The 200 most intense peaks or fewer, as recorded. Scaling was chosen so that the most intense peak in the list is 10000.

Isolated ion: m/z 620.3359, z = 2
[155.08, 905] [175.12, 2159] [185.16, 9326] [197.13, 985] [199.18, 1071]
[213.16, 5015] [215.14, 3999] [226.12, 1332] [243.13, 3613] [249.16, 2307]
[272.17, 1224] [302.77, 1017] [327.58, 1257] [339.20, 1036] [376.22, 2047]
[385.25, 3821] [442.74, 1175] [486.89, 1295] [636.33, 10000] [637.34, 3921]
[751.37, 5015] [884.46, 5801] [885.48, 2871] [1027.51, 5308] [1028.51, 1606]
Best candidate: LVYLDPYTGAK [0.90]
Molecular formula: C59H90N12O17; Monoisotopic mass: 1238.6547 Da; Precursor mass error: +2.1 ppm
Fragment matches: 185.16 = a2, 213.16 = b2, 376.22 = b3, 636.33 = y6, 751.37 = y7, 1027.51 = y9, 1028.51 = y9 isotope

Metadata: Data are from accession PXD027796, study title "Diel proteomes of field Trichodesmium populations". The sample: organism: Trichodesmium; material: colonies of mixed morphology; setting: open ocean surface, subtropical Atlantic; extract: SDS protein extract, tryptic digest. Enzyme: trypsin. The spectra were recorded on Q Exactive HF.